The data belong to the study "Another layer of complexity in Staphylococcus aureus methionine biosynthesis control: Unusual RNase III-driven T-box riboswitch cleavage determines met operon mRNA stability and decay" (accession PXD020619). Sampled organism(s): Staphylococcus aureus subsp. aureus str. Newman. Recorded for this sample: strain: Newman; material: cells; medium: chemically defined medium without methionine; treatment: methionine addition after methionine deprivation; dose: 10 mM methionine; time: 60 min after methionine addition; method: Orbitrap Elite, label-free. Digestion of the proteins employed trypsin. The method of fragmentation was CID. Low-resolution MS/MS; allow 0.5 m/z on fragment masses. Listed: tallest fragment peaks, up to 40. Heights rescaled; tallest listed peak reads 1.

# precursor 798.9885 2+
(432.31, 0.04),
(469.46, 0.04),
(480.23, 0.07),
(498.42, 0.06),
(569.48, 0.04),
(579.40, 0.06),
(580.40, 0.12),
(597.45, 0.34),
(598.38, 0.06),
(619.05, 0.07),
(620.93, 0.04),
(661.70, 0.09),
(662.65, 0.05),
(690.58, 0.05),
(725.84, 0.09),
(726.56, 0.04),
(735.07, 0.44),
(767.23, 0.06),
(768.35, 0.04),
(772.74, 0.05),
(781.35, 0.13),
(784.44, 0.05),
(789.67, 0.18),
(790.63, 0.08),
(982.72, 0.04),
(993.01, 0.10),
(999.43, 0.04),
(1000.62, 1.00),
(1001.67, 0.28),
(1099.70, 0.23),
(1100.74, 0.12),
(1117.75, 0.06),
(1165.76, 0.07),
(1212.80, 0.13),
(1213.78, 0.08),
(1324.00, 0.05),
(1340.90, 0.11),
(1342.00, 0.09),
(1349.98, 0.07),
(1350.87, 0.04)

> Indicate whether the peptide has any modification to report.
Negative.

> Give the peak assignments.
432.31 y4
1000.62 y9
1099.70 y10 +V
1212.80 y11 +I
1340.90 y12 +Q
735.07 y13++ +K
498.42 b4
597.45 b5 +V
1165.76 b10
1349.98 b12 +AL
982.72 y9-H2O
579.40 b5-H2O
580.40 b5-NH3
569.48 a5
598.38 b5 M+1
1001.67 y9 M+1
1100.74 y10 M+1
1213.78 y11 M+1
1342.00 y12 M+1
1350.87 b12 M+1

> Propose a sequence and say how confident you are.
KKQIVPQITEALTK (confidence 0.99)